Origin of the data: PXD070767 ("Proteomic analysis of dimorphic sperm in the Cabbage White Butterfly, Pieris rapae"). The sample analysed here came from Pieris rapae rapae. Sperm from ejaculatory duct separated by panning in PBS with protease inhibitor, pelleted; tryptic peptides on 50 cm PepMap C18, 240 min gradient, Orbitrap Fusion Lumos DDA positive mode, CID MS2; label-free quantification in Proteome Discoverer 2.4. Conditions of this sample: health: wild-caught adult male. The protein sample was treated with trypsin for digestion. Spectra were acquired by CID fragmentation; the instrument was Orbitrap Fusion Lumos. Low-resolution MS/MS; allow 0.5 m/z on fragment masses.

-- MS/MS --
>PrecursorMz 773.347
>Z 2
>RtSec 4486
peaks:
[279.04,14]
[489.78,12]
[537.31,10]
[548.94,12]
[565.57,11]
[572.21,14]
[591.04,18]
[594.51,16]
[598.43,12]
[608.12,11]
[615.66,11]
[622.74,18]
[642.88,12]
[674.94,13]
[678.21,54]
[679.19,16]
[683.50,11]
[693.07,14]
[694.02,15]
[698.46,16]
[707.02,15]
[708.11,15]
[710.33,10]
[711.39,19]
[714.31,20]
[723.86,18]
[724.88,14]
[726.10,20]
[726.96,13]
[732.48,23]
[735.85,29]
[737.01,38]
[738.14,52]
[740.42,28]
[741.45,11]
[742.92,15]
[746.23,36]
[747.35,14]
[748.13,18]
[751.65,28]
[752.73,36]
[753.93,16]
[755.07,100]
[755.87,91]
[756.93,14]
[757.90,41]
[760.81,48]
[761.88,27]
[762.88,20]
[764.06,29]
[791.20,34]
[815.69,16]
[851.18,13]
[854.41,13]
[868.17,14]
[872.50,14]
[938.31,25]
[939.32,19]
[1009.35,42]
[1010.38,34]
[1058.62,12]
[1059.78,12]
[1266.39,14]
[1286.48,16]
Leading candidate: (cam)-SDGGYAFIEEC(cam)IK (60%)
Precursor neutral mass: 1544.679 Da
Fragment assignments: b6 at 608.12 | y5 at 678.21 | y5 isotope at 679.19 | b7 at 755.07 | y6 at 791.20 | b8 at 868.17 | y7 at 938.31 | y7 isotope at 939.32 | y8 at 1009.35 | y8 isotope at 1010.38 | y11 at 1286.48